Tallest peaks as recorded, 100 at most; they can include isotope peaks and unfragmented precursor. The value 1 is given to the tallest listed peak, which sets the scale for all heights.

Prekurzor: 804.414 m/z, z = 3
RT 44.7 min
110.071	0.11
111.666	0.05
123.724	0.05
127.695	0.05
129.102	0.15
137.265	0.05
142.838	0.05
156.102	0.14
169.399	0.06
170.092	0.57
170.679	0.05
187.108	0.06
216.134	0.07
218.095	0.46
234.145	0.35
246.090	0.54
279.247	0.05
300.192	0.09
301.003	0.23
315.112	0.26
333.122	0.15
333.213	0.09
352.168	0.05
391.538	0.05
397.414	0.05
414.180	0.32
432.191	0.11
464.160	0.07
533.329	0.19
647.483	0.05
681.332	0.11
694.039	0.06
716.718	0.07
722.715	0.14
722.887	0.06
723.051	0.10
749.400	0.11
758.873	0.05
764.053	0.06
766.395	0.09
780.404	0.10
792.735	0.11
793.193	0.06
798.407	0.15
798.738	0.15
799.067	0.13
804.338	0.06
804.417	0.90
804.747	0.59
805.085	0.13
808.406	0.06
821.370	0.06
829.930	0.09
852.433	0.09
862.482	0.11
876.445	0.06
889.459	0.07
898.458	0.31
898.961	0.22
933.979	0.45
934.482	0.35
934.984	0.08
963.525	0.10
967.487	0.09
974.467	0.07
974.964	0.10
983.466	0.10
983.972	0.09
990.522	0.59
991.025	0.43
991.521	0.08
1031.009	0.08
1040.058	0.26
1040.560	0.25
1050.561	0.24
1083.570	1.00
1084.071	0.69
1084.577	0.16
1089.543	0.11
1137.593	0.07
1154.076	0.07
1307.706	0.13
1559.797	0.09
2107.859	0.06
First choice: NMSVIAHVDHGK[+72.0211]STLTDSLVSK
Confidence: fairly confident, 85%
Molecular formula: C102H171N29O36S; Bond coverage: 18 of 21; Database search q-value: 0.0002; Protein: Translation elongation factor 2 (LOC113213389, A0A6J1T4J1); Protein positions: 21-42; Observed mass: 2410.220 Da; Residues whose order the peaks leave open: G11-K12, T16-D17, S21-K22
Peak assignments:
imm H 110.071
y1-H2O 129.102
internal SV 187.108
y2-H2O 216.134
a2 218.095
y2 234.145
b2 246.090
internal SVI 300.192
b3-H2O 315.112
b3 333.122
y3 333.213
b4-H2O 414.180
b4 432.191
y5 533.329
b12²⁺ 681.332
y20³⁺ 722.715
y13²⁺ 722.887
y20³⁺ iso1 723.051
y7 749.400
y21³⁺ 766.395
y14²⁺ 780.404
precursor-H2O³⁺ 798.407
precursor-H2O³⁺ iso1 798.738
precursor-H2O³⁺ iso2 799.067
y15²⁺ 829.930
b8 852.433
y8 862.482
y16-H2O²⁺ 889.459
y16²⁺ 898.458
y16²⁺ iso1 898.961
y17²⁺ 933.979
y17²⁺ iso1 934.482
y17²⁺ iso2 934.984
y9 963.525
b18-H2O²⁺ 974.467
b18-NH3²⁺ 974.964
b18²⁺ 983.466
b18²⁺ iso1 983.972
y18²⁺ 990.522
y18²⁺ iso1 991.025
y18²⁺ iso2 991.521
b19-H2O²⁺ 1031.009
y19²⁺ 1040.058
y19²⁺ iso1 1040.560
y10 1050.561
y20²⁺ 1083.570
y20²⁺ iso1 1084.071
y20²⁺ iso2 1084.577
b20²⁺ 1089.543
y12 1307.706
y14 1559.797

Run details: The sample analysed here came from Frankliniella sp. BIOUG14947-G11. Digestion: trypsin. Which instrument and fragmentation? Q Exactive HF and HCD.